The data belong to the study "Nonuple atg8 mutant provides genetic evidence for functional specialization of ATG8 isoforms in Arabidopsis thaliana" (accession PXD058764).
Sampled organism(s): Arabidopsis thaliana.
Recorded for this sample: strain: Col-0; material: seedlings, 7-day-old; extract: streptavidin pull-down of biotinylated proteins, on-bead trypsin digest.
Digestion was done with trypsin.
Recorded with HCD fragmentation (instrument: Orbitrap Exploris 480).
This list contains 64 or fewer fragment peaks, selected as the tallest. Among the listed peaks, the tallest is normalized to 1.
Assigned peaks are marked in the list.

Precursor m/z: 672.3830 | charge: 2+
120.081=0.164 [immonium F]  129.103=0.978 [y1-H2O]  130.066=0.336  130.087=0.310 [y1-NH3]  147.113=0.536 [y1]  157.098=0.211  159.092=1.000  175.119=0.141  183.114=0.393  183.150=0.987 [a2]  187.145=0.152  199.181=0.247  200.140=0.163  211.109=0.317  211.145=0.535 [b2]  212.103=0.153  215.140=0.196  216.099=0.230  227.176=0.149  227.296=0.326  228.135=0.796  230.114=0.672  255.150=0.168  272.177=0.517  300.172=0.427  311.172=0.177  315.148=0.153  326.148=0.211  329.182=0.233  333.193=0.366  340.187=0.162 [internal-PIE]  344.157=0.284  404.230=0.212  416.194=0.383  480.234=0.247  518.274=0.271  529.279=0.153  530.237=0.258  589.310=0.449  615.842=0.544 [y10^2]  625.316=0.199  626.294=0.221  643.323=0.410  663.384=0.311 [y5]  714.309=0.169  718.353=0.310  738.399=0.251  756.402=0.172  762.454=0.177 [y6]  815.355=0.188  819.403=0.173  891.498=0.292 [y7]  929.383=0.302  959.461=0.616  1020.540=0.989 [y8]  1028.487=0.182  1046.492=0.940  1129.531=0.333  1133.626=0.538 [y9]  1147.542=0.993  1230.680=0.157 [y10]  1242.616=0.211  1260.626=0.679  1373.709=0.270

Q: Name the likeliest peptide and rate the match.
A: IPIEEVFQQLK (0.99)

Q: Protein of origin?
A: ATPase 2, plasma membrane-type (AHA2, P19456), residues 17 to 27 (not unique: other genes encoding it, 5).